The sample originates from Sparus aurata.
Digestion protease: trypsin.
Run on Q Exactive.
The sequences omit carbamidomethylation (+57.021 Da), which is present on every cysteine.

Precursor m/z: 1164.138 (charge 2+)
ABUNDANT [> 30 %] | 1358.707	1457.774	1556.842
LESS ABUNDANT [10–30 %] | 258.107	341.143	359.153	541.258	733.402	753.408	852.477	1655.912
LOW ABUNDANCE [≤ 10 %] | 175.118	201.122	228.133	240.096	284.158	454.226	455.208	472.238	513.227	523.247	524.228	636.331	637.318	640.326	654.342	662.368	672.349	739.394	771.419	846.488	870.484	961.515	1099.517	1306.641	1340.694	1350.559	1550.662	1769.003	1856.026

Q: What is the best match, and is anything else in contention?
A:
  QETISLVVVPSNVDIATTEALK: very high, 98%

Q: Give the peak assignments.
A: 201.122 int(IS) | 240.096 b2-H2O | 258.107 b2 | 284.158 int(VPS) | 341.143 b3-H2O | 359.153 b3 | 454.226 b4-H2O | 455.208 b4-NH3 | 472.238 b4 | 513.227 int(PSNVD) | 541.258 b5-H2O | 654.342 b6-H2O | 662.368 y6 | 672.349 b6 | 733.402 y7 | 753.408 b7-H2O | 771.419 b7 | 846.488 y8 | 852.477 b8-H2O | 870.484 b8 | 961.515 y9 | 1340.694 y13-H2O | 1358.707 y13 | 1457.774 y14 | 1556.842 y15 | 1655.912 y16 | 1769.003 y17 | 1856.026 y18

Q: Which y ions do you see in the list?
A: y6, y7, y8, y9, y13, y14, y15, y16, y17 and y18.

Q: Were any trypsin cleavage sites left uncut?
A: Zero missed sites.

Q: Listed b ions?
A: b2, b3, b4, b6, b7 and b8.